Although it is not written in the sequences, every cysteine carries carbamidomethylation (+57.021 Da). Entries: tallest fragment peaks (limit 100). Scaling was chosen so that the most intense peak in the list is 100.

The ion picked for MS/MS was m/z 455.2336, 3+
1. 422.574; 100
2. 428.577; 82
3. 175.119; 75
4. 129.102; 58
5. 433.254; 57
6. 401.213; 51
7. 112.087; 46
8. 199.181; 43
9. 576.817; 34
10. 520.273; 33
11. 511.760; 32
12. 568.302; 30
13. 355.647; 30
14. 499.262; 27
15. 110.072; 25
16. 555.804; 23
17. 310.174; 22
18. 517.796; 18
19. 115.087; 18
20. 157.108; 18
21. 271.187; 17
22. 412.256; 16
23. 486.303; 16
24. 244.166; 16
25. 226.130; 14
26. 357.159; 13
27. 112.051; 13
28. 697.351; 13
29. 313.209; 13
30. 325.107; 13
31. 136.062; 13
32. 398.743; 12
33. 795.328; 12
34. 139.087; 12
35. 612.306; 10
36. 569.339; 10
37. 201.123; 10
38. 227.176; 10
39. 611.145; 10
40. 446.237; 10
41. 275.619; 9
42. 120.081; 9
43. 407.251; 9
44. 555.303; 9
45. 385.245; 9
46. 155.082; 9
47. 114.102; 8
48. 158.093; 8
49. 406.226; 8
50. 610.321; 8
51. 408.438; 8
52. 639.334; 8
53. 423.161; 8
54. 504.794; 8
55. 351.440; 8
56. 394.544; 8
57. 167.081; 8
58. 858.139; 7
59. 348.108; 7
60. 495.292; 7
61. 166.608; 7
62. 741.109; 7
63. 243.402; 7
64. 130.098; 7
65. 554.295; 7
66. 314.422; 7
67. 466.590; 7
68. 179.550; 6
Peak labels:
- y1 +R, 175.119
- y3 +PE, 401.213
- b2 +LL, 227.176
- b6²⁺, 398.743
- y1-H2O, 157.108
- y1-NH3, 158.093
- y8-H3PO4²⁺, 520.273
- y9-H3PO4²⁺, 576.817
- b7-H3PO4²⁺, 433.254
- a2, 199.181
- precursor-H3PO4³⁺, 422.574
- imm R-NH3, 112.087
Interpretation: LLEQRRS[+79.9663]PER
Conf.: secure
Modified residues: phosphorylation on S7; Monoisotopic mass: 1362.6769 Da; Mass error: +1.5 ppm; Intensity explained: 38%; Backbone bonds with an ion: 4 of 9; Source protein: Membrane-associated guanylate kinase, WW and PDZ domain-containing protein 1 (MAGI1, Q96QZ7); Species: Homo sapiens; Measured neutral mass: 1362.679 Da

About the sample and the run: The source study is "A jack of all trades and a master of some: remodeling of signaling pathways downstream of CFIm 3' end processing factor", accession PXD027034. The sample material stems from Homo sapiens. Urea lysis, reduction and alkylation, Lys-C/trypsin digestion, C18 desalting, TMT 6-plex labelling, IMAC phosphopeptide enrichment; nano-LC C18 90 min gradient, Q Exactive HF, top-10 data-dependent acquisition. Conditions of this sample: material: cultured cells (cell line). Instrument | Q Exactive HF.